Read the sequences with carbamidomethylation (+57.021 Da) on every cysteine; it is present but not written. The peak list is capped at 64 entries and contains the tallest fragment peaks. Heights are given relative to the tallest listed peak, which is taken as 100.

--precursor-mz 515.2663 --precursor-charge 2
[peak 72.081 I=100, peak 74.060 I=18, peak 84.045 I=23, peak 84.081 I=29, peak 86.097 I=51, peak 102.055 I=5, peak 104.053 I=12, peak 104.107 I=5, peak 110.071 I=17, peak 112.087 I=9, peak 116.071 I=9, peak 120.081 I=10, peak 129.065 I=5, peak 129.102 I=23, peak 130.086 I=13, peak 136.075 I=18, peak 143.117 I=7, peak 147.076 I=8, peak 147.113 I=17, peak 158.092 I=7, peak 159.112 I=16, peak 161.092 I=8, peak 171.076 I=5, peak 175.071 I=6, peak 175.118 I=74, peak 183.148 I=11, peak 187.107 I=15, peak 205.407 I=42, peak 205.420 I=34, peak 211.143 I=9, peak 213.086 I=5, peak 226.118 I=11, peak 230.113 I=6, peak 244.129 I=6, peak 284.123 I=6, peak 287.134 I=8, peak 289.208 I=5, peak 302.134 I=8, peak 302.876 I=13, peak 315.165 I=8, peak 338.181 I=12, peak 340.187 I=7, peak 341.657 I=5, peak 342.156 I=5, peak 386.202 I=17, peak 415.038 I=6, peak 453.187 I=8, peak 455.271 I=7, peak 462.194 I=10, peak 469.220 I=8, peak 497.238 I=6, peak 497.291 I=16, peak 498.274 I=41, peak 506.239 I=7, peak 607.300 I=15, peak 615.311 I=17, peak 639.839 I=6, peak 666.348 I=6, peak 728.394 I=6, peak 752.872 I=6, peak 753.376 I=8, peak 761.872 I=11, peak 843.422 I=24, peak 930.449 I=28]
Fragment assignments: immonium V (72.08), immonium T (74.06), immonium Q-NH3 (84.05), immonium K-NH3 (84.08), immonium L/I (86.10), y1-H2O (129.10), y1-NH3 (130.09), y1 (147.11), a2 (159.11), b2 (187.11), y2-H2O (226.12), y2 (244.13), b3-H2O (284.12), b3 (302.13), y3 (315.17), y4 (386.20), y5-NH3 (497.24), y6 (615.31), y7 (728.39), y8 (843.42), y9 (930.45)
Likeliest peptide: VSDLTQAAN(-nh3)K (fair, 75%)

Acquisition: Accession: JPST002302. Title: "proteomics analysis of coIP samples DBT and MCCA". The sample was prepared from Mus musculus. Sample conditions: genotype: wild type; treatment: IgG control pull-down. Enzymatic digestion was performed using trypsin. Peptides were fragmented with HCD and the spectra were recorded on Q Exactive.